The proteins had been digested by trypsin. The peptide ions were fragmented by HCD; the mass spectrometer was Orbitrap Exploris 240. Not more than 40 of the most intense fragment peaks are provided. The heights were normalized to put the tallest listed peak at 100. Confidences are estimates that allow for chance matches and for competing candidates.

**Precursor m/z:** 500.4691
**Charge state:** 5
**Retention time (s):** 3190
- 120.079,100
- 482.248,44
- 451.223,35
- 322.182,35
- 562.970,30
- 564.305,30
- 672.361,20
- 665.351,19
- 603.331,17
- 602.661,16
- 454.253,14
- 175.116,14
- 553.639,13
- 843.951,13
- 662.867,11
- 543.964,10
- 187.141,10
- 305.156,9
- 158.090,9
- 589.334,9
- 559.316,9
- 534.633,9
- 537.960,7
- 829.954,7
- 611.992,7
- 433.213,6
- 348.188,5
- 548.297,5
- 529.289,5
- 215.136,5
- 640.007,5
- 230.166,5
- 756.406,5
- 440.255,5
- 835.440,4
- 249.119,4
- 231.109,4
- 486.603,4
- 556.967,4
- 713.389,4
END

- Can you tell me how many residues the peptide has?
  It has 20 residues.

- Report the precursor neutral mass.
  2497.309 Da, where the mass equals 5 times (m/z − 1.00728).

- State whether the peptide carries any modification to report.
  Yes. Present: a TMT 6/10/11-plex tag on the N-terminus.

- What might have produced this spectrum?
  * (tmt)-HDGRLVARPEPATGFTLEFR	99%

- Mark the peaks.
  175.116 [y1] | 322.182 [y2] | 451.223 [y3] | 564.305 [y4] | 665.351 [y5] | 482.248 [b2] | 348.188 [b4^2] | 454.253 [b10^3] | 486.603 [b11^3] | 543.964 [b13^3] | 843.951 [b14^2] | 562.970 [b14^3] | 611.992 [b15^3] | 158.090 [y1-NH3] | 305.156 [y2-NH3] | 433.213 [y3-H2O] | 559.316 [b8-NH3^2] | 672.361 [b10-NH3^2] | 756.406 [b12-NH3^2] | 835.440 [b14-NH3^2] | 187.141 [int(TL-CO)] | 215.136 [int(TL)] | 231.109 [int(FT-H2O)] | 249.119 [int(FT)] | 120.079 [Imm-F] | 230.166 [tag ion]

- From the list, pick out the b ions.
  b2, b4, b10, b11, b13, b14 and b15.

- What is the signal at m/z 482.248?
  Ion: b2. m/z: 482.248. Corresponds to the first 2 residues (HD), charge 1+.

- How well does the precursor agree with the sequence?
  The theoretical m/z is 500.4751, which gives an error of -12.1 ppm.

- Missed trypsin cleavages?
  Missed sites: 1, after R4.